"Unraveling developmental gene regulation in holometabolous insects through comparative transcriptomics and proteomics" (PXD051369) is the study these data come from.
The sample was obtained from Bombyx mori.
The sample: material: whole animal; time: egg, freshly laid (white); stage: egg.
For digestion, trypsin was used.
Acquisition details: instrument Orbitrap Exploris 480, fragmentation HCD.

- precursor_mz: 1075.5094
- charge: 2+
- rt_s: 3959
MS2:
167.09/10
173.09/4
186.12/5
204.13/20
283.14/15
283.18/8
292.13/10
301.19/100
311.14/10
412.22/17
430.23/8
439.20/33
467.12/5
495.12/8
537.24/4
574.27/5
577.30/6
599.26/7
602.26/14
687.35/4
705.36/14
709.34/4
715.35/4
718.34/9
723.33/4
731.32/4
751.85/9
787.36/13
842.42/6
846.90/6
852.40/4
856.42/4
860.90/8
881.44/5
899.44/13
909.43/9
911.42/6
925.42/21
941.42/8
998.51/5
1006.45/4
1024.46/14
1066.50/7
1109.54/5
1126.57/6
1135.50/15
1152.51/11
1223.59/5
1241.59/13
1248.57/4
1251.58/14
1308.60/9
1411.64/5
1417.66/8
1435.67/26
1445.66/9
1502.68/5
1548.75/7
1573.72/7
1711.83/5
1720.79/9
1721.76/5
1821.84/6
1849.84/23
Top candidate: FYQYIH[+57.0215]DQVGHGAFEPGK (confidence 90%)
Modifications: carbamidomethylation on H6
Chemical formula: C100H136N26O28
Intensity explained: 87%
Species: Bombyx mori
Precursor neutral mass: 2149.004 Da
Labelled peaks: 301.19 -> y3 | 439.20 -> b3 | 1435.67 -> y13 | 1849.84 -> b15 | 925.42 -> b15²⁺ | 204.13 -> y2 | 412.22 -> y4-H2O | 283.14 -> a2 | 1251.58 -> b9 | 602.26 -> b4 | 705.36 -> y7 | 1024.46 -> b7 | 787.36 -> b13²⁺ | 1241.59 -> y12 | 899.44 -> y9 | 1152.51 -> b8 | 292.13 -> internal YQ | 311.14 -> b2 | 751.85 -> b12²⁺ | 909.43 -> b6 | 1720.79 -> b14 | 1308.60 -> b10 | 1445.66 -> b11 | 718.34 -> y13²⁺ | 860.90 -> b14²⁺ | 1417.66 -> y13-H2O | 430.23 -> y4 | 283.18 -> y3-H2O | 1548.75 -> y14 | 1066.50 -> prec-H2O²⁺ | 1573.72 -> b13 | 1821.84 -> a15 | 842.42 -> y8 | 1126.57 -> y11 | 577.30 -> y5 | 881.44 -> a6 | 186.12 -> y2-H2O | 1711.83 -> y15 | 998.51 -> y10 | 574.27 -> a4 | 1109.54 -> y11-NH3 | 1502.68 -> b12 | 1223.59 -> y12-H2O | 687.35 -> y7-H2O | 709.34 -> y13-H2O²⁺ | 715.35 -> b5 | 1006.45 -> b7-H2O | 723.33 -> b11²⁺ | 856.42 -> y15²⁺ | 537.24 -> internal H[+57.0215]DQV